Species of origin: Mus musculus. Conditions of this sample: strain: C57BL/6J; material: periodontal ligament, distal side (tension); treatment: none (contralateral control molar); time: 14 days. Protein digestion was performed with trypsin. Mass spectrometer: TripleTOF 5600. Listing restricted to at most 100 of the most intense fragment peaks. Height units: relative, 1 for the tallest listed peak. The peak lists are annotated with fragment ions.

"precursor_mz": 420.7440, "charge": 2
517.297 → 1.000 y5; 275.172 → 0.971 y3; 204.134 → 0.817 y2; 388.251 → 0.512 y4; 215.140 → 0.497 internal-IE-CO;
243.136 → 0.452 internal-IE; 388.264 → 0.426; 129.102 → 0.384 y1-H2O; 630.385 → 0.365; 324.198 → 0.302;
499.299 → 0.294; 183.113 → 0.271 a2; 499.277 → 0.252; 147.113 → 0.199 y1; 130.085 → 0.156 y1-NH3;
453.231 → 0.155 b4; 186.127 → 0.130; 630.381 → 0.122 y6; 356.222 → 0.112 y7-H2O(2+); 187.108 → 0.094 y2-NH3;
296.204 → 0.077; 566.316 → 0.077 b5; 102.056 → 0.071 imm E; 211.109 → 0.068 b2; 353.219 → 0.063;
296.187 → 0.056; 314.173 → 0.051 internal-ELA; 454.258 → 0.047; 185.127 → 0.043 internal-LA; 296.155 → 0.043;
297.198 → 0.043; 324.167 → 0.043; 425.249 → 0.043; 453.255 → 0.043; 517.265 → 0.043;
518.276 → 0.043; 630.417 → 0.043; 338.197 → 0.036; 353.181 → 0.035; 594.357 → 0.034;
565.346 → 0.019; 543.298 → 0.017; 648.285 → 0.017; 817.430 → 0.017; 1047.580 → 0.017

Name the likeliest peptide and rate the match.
{"[Gln->pyro-Glu]-QVIELAGK": "99%"}

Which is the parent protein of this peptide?
Periostin (Postn, Q62009), residues 374 to 381.